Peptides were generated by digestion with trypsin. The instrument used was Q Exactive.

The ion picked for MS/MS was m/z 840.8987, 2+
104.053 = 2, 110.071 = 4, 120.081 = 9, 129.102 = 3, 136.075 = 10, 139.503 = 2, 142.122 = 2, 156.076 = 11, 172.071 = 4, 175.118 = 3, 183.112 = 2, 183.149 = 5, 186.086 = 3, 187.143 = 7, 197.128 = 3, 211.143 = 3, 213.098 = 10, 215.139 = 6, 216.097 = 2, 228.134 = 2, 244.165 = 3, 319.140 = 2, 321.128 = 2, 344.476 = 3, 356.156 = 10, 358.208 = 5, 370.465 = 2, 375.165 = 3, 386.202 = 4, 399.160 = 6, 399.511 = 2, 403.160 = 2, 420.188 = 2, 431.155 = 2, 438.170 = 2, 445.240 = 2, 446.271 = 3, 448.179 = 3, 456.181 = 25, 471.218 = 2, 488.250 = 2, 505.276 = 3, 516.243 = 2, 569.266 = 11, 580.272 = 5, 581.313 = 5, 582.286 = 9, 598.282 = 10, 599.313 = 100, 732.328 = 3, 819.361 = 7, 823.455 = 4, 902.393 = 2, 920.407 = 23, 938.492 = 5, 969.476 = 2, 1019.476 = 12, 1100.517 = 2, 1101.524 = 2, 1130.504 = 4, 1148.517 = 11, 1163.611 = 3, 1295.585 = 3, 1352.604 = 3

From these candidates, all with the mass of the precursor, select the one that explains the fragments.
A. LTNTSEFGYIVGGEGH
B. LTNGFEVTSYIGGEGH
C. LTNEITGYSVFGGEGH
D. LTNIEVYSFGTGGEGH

B. How many b and y ions does each candidate match? 6 for A, 14 for B, 6 for C and 6 for D.

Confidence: 0.99
Annotation: immonium H 110.071, immonium F 120.081, immonium Y 136.075, y1 156.076, internal NG 172.071, a2 187.143, b2-H2O 197.128, y2 213.098, b2 215.139, internal TN 216.097, internal IGG 228.134, internal NGF 319.140, a4 358.208, b4 386.202, y4 399.160, internal TNGF 420.188, y5-H2O 438.170, internal NGFE 448.179, y5 456.181, b5-NH3 516.243, y6 569.266, y7 732.328, y8 819.361, y9-H2O 902.393, y9 920.407, y10 1019.476, y11-H2O 1130.504, y11 1148.517, y12 1295.585, y13 1352.604